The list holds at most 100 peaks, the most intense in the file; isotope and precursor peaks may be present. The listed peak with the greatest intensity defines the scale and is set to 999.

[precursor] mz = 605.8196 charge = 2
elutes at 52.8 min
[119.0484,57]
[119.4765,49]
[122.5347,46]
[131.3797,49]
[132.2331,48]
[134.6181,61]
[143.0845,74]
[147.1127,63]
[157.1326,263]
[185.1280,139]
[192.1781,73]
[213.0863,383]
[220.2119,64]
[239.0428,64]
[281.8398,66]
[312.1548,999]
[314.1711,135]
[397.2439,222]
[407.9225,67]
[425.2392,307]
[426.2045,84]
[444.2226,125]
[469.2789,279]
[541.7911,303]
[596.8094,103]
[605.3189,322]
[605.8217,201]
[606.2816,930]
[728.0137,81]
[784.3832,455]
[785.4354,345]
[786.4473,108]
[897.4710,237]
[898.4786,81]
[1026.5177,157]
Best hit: ALELGEEPPQK
Conf.: very strong
Mods: none; Chemical formula: C53H87N13O19; Precursor error: +0.4 ppm; Explained intensity: 30%; Cleavages seen: 5 of 10; Precursor neutral mass: 1209.625 Da; Order not fixed by the main ion series: A1-L2, G5-E7, P8-Q10
Peaks accounted for: 147.1127 y1, 157.1326 a2, 185.1280 b2, 314.1711 b3, 469.2789 y4, 596.8094 precursor-H2O^2+, 605.8217 precursor^2+, 784.3832 y7, 897.4710 y8, 898.4786 y8 M+1, 1026.5177 y9

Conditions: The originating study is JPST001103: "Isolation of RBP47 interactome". Sample from Arabidopsis thaliana. Conditions of this sample: material: leaf; extract: anti-GFP immunoprecipitate, on-bead tryptic digest. Proteins were cut into peptides with trypsin. Instrument for these spectra: LTQ Orbitrap.